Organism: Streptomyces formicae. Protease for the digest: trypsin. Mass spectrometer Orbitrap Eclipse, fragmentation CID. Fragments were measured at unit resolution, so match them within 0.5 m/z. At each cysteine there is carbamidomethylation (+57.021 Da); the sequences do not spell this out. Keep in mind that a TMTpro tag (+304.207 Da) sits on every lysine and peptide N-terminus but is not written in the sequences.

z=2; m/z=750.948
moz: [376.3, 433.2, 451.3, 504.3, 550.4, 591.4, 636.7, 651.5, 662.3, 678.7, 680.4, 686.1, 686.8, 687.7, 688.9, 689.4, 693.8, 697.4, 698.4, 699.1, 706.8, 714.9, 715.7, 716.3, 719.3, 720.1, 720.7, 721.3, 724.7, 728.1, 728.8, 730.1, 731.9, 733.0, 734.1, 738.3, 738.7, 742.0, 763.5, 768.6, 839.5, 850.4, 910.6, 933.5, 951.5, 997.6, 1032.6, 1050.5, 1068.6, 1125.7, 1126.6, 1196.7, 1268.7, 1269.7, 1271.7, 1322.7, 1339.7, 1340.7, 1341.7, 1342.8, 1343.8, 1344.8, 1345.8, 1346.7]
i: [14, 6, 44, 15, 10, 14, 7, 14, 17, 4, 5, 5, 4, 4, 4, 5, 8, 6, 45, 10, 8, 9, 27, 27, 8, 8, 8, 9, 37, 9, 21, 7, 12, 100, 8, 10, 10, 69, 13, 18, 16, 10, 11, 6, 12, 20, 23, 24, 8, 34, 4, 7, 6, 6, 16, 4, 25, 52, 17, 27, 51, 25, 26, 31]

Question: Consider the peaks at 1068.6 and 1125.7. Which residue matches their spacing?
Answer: The observed gap, 57.1, agrees with the residue mass of glycine (G), 57.0.

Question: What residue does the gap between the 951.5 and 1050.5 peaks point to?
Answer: Between the peaks lies a gap of 99.0, matching valine (V), for which the residue mass is 99.1.

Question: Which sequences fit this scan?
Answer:
1. AGASATSTVK, 0.99

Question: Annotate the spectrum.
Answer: 451.3: y1, 550.4: y2, 651.5: y3, 738.3: y4, 839.5: y5, 910.6: y6, 997.6: y7, 1068.6: y8, 1125.7: y9, 376.3: b1, 504.3: b3, 591.4: b4, 662.3: b5, 763.5: b6, 850.4: b7, 951.5: b8, 1050.5: b9, 721.3: y4-NH3, 933.5: b8-H2O, 1032.6: b9-H2O, 742.0: prec-H2O++, 1126.6: y9 iso1

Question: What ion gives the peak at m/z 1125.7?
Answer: m/z 1125.7 = y9; the last 9 residues (GASATSTVK), charge 1+.

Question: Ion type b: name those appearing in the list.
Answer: b1, b3, b4, b5, b6, b7, b8 and b9.